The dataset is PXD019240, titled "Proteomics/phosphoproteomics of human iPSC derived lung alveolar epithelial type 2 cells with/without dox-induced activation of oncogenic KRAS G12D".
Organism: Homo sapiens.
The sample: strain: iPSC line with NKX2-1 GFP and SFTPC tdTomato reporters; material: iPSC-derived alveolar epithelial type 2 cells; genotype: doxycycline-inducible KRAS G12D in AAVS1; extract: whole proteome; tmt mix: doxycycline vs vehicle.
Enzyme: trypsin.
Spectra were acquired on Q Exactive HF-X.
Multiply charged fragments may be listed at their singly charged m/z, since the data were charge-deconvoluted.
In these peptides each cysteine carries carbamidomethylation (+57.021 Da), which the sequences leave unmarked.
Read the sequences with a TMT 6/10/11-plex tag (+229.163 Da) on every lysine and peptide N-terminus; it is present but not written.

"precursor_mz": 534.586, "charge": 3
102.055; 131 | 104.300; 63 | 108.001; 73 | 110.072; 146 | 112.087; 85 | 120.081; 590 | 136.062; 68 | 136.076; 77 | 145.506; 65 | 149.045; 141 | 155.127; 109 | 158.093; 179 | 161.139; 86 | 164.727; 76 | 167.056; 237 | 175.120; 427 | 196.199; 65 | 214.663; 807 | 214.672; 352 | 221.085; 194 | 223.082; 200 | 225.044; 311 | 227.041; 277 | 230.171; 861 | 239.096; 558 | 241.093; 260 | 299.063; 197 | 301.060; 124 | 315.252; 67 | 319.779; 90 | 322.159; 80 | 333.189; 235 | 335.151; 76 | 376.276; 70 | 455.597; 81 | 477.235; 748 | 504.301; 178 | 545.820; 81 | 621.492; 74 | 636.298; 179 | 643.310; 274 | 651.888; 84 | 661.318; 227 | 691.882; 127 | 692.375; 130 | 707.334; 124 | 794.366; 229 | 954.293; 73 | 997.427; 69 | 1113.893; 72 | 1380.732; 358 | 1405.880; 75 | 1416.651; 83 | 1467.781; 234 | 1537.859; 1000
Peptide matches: {"SCPSFSASSEGTR": "99%"}
Mods: only the fixed ones | Chemical formula: C62[13C]4H105N18[15N]O25S | Monoisotopic mass: 1600.7354 Da | Backbone bonds with an ion: 7 of 12 | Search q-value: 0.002 | Neutral mass: 1600.736 Da
Fragment assignments:
- 102.055: imm E
- 112.087: imm R-NH3
- 120.081: imm F
- 158.093: y1-NH3
- 175.120: y1
- 230.171: cleaved tag
- 333.189: y3
- 477.235: b2
- 636.298: y6
- 643.310: b4-H2O
- 661.318: b4
- 707.334: y7
- 794.366: y8